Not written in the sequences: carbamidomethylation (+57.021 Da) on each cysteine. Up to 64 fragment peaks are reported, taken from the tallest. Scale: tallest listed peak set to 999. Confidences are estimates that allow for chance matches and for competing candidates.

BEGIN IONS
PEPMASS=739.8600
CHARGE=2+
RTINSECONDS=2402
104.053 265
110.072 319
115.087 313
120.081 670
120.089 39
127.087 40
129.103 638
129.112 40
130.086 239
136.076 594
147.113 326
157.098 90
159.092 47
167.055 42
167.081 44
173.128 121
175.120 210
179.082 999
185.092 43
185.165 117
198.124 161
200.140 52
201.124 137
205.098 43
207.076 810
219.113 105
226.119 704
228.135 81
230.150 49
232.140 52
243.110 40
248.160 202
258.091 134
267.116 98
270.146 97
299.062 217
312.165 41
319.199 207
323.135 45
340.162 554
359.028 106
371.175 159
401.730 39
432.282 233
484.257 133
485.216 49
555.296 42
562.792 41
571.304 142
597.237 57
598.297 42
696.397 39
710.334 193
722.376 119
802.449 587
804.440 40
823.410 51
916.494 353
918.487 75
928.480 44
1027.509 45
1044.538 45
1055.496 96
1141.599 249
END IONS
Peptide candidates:
1. (carb)-YMPQNPCIIATK, very strong, 99%
PTMs: carbamylation on the N-terminus; Calculated monoisotopic mass: 1477.7058 Da; Share of listed intensity explained: 68%; Protein: Histone-binding protein RBBP4 (RBBP4, Q09028); Residues whose order the peaks leave open: P3-Q4, P6-I8
Fragment assignments: imm(M) 104.053, y1-H2O 129.103, y1-NH3 130.086, imm(Y) 136.076, y1 147.113, a1 179.082, internal PQ-CO 198.124, b1 207.076, internal PQ 226.119, y2-H2O 230.150, internal QN 243.110, y2 248.160, internal PC 258.091, y3 319.199, internal PQN 340.162, internal PCI 371.175, y7++ 401.730, y4 432.282, internal PCII 484.257, internal NPCI 485.216, internal PCIIA 555.296, y10-NH3++ 562.792, y10++ 571.304, internal PQNPCI 710.334, y7 802.449, y8 916.494, y10 1141.599

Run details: Taxon: Homo sapiens. Experimental condition: material: lung tissue; clinical group: lung squamous cell carcinoma tumor; method: label-free LC-MS/MS, Q Exactive, basic reversed-phase fractionation; fraction: bRPLC fraction 07. Proteins were subjected to digestion with trypsin. Note that fragmentation was by HCD.